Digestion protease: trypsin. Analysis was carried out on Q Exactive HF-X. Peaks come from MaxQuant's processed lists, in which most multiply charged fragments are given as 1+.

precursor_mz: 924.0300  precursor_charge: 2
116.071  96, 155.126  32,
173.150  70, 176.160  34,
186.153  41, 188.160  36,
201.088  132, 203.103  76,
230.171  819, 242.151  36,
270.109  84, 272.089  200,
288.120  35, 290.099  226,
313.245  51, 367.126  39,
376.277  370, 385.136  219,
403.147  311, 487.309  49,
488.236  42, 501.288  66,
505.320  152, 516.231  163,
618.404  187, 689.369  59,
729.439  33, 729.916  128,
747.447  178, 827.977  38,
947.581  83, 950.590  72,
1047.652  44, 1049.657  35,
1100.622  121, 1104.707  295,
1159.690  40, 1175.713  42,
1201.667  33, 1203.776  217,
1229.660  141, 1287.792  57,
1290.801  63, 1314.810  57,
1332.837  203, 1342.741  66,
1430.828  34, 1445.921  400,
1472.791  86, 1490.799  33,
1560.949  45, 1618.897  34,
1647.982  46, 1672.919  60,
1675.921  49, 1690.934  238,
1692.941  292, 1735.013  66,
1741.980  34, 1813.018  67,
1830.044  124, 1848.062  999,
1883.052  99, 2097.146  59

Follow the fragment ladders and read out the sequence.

The neutral mass is 1846.045 Da for the 2+ precursor at m/z 924.0300.

With water plus a proton (19.018) as the starting point, the y ladder from the C-terminus reads:
y1 376.277: +357.259 = K(+229.16)
y2 505.320: +129.043 = E
y3 618.404: +113.084 = L/I
y4 747.447: +129.043 = E
y5 1104.707: +357.260 = K(+229.16)
y6 1203.776: +99.069 = V
Spacing between the final y ion and MH+: 643.28 = a gap of unknown composition

b ions, from the N-terminus, starting at a proton (1.007):
b2 201.088: +200.081 = maybe A + E; order not shown
b3 288.120: +87.032 = S
b4 403.147: +115.027 = D
b5 516.231: +113.084 = L/I
b? 1100.622: +584.391 = a gap of unknown composition
b? 1229.660: +129.038 = E
b? 1342.741: +113.081 = L/I
From the final b ion to the whole peptide (MH+ minus water): 486.30 = maybe E + K(+229.16); order not shown

Across the two ladders, b 516.231 to the complement of y 1203.776: 128.05 = Q

From these steps alone: (200.081 Da)SDLQVK(+229.16)ELEK(+229.16). Each L may be isoleucine.

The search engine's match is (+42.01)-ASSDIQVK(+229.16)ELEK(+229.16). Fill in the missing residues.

Gap 200.081 -> (+42.01)-AS (200.080)
Whole peptide: calculated 1846.045 Da, measured 1846.045.

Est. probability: 99%
Fragment ions: 201.088 [b2], 230.171 [whole tag], 270.109 [b3-18], 272.089 [int SSD-18], 288.120 [b3], 290.099 [int SSD], 376.277 [y1], 385.136 [b4-18], 403.147 [b4], 487.309 [y2-18], 488.236 [a5], 505.320 [y2], 516.231 [b5], 618.404 [y3], 729.439 [y4-18], 747.447 [y4], 1100.622 [b8], 1104.707 [y5], 1201.667 [a9], 1203.776 [y6], 1229.660 [b9], 1314.810 [y7-17], 1342.741 [b10]